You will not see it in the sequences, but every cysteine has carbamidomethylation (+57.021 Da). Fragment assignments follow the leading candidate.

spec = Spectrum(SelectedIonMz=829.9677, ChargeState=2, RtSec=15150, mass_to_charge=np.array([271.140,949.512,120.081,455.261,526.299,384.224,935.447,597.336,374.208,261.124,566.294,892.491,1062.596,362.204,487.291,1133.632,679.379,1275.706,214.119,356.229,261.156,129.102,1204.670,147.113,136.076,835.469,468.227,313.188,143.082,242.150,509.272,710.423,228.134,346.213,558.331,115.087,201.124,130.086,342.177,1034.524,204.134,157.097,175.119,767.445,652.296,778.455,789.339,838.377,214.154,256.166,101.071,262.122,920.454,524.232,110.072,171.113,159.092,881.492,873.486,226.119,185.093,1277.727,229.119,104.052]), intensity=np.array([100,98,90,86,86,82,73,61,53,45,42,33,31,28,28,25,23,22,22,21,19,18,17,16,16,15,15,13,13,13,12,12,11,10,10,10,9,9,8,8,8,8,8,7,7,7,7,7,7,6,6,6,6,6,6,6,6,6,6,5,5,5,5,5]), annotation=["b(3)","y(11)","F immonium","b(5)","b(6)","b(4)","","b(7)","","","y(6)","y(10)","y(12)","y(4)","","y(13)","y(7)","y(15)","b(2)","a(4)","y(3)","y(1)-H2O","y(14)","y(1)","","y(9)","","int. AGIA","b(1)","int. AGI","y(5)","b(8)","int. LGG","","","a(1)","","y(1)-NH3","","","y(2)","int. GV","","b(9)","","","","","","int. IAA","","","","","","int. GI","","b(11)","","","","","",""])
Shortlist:
- [+43.0058]-VAGIAAALGGGVLGFTGGK (99%)
Mods: carbamylation on the N-terminus; Monoisotopic mass: 1657.9152 Da; Explained intensity: 73%; Taxon: Homo sapiens; Measured neutral mass: 1657.921 Da

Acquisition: The sample analysed here came from Homo sapiens. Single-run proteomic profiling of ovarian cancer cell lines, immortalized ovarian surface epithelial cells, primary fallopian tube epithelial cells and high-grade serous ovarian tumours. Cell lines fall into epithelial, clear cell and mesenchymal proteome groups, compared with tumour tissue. Sample details: material: cell line; strain: SNU119. Cleaved with trypsin. Frag. method: HCD.